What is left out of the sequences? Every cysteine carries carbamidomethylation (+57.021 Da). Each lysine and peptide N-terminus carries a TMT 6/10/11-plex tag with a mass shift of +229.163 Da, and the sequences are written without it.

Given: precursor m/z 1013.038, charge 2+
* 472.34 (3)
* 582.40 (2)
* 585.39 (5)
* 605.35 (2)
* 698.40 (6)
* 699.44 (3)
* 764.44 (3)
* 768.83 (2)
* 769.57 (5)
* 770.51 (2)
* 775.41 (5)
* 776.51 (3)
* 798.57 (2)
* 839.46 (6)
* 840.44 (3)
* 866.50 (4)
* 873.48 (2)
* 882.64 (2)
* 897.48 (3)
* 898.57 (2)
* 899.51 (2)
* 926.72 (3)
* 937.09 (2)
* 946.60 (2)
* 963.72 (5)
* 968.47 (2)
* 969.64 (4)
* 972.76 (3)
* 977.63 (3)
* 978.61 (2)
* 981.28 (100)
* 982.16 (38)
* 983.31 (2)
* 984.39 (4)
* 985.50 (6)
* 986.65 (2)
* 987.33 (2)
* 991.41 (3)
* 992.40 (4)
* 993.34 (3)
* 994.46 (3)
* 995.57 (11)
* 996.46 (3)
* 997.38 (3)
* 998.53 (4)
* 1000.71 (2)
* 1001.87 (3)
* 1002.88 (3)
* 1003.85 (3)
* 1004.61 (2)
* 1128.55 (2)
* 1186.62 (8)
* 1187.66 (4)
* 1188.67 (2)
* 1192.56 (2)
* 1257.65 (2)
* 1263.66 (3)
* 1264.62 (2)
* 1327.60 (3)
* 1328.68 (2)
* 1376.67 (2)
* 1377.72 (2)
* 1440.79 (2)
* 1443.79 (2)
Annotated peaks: b2 at 472.34 | b3 at 585.39 | b4 at 698.40 | b5 at 769.57 | b5 isotope at 770.51 | y6 at 839.46 | y6 isotope at 840.44 | b6 at 897.48 | b6 isotope at 898.57 | b9 at 1186.62 | b9 isotope at 1187.66 | y11 at 1327.60 | y11 isotope at 1328.68 | y12 at 1440.79 | b11 at 1443.79
Ranking:
* ELLLAQSSDWAFIM(ox)R (prob. 90%)
Calculated monoisotopic mass: 2024.0604 Da
Explained intensity: 17%
Backbone bonds with an ion: 7 of 14
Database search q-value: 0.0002
Protein: Uncharacterized protein (Synpcc7942_1889, Q31M00)
Residues: 458-472
Measured neutral mass: 2024.061 Da
Residues whose order the peaks leave open: E1-L2, S7-D9, W10-A11, F12-R15

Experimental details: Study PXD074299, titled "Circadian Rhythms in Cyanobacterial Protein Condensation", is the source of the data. Sample organism: Synechococcus elongatus PCC 7942 = FACHB-805. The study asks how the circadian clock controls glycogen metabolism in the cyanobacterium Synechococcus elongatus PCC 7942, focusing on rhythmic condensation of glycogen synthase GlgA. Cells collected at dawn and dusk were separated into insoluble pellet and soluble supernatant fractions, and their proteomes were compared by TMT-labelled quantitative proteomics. Recorded for this sample: strain: PCC 7942; time: dawn; extract: soluble supernatant fraction. Protease for the digest: trypsin. Setup: Orbitrap Fusion Lumos, CID. Low-resolution MS/MS; allow 0.5 m/z on fragment masses.